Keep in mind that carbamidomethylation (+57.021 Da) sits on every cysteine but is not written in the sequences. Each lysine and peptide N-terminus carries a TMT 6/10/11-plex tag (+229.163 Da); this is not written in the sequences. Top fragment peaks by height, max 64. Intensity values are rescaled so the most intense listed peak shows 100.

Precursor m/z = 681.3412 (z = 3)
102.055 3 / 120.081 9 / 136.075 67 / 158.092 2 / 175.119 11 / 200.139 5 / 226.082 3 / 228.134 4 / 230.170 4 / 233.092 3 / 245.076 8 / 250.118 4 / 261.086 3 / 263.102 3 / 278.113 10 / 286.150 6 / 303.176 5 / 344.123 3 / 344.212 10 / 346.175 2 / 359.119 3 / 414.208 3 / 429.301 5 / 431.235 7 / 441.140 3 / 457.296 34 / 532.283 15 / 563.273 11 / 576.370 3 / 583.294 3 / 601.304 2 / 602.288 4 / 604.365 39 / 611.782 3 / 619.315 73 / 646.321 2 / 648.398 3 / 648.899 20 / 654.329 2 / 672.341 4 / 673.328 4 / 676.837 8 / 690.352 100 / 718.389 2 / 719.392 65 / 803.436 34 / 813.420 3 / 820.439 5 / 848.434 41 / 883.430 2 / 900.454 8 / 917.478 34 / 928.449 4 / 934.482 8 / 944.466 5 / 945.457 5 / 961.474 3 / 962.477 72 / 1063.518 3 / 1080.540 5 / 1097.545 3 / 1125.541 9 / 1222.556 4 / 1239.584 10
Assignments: 175.119 (y(1)+ +R), 303.176 (y(2)+ +Q), 431.235 (y(3)+ +Q), 532.283 (y(4)+ +T), 619.315 (y(5)+ +S), 690.352 (y(6)+ +A), 803.436 (y(7)+ +L), 917.478 (y(8)+ +N), 1080.540 (y(9)+ +Y), 344.212 (b(1)+ +N), 457.296 (b(2)+ +L), 604.365 (b(3)+ +F), 719.392 (b(4)+ +D), 848.434 (b(5)+ +E), 962.477 (b(6)+ +N), 1125.541 (b(7)+ +Y), 1239.584 (b(8)+ +N), 158.092 (y(1)-NH3+), 286.150 (y(2)-NH3+), 414.208 (y(3)-NH3+), 601.304 (y(5)-H2O+), 602.288 (y(5)-NH3+), 672.341 (y(6)-H2O+), 673.328 (y(6)-NH3+), 900.454 (y(8)-NH3+), 1063.518 (y(9)-NH3+), 944.466 (b(6)-H2O+), 945.457 (b(6)-NH3+), 1222.556 (b(8)-NH3+), 429.301 (a(2)+), 576.370 (a(3)+), 820.439 (a(5)+), 934.482 (a(6)+), 1097.545 (a(7)+), 200.139 (NL-CO internal), 228.134 (NL internal), 245.076 (DE internal), 250.118 (NY-CO internal), 263.102 (FD internal), 278.113 (NY internal), 359.119 (DEN internal), 102.055 (immonium E), 120.081 (immonium F), 136.075 (immonium Y), 230.170 (tag ion)
Match: NLFDENYNLASTQQR
Match probability: 99%
Runners-up: none close
Chemical formula: C85[13C]4H137N24[15N]O30
Intensity explained: 90%
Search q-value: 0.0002
Protein match: NAD-specific glutamate dehydrogenase (CTHT_0027020, G0S6V6)
Location: 621-635
Order not fixed by the main ion series: none

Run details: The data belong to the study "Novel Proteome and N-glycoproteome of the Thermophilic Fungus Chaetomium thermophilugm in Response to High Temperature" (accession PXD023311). Derived from Thermochaetoides thermophila. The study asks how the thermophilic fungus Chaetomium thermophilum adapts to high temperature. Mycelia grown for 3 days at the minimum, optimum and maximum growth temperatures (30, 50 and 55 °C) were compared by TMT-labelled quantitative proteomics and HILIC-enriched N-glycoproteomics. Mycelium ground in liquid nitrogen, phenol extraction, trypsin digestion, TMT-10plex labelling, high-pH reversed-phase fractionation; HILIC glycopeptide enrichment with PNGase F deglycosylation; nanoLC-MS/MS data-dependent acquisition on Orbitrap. Recorded for this sample: strain: CGMCC 3.17990; material: mycelium; medium: CCM medium; time: 3 days growth; temperature: 30, 50 and 55 °C mixed in one TMT set; fraction: 3. The enzyme used for digestion was trypsin. Mass spectrometer: Q Exactive Plus. Fragmentation method: HCD.